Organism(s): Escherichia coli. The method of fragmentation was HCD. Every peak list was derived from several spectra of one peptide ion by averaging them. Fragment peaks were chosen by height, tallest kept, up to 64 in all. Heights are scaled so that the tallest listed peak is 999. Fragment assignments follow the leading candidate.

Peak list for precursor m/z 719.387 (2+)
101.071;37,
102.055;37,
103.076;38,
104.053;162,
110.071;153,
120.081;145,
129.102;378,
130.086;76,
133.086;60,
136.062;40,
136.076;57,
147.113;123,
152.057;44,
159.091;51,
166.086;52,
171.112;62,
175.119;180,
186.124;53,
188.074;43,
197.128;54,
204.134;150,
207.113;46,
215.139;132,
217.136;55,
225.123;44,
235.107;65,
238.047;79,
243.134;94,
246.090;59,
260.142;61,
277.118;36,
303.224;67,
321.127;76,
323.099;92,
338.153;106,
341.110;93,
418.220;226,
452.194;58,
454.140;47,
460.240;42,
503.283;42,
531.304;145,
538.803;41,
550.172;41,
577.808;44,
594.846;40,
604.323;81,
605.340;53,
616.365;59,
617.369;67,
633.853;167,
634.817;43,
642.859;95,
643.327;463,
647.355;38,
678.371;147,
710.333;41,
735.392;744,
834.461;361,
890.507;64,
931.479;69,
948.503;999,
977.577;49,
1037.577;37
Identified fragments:
m/z 104.053: immonium M
m/z 120.081: immonium F
m/z 159.091: immonium W
m/z 171.112: int(IG)
m/z 175.119: y1
m/z 197.128: b2-H2O
m/z 215.139: b2
m/z 418.220: y3
m/z 531.304: y4
m/z 538.803: y9++
m/z 678.371: y5
m/z 735.392: y6
m/z 834.461: y7
m/z 931.479: y8-NH3
m/z 948.503: y8
Proposed sequence: TLM[Oxidation]KNVGFIGWR 0.99
Monoisotopic mass: 1436.7598 Da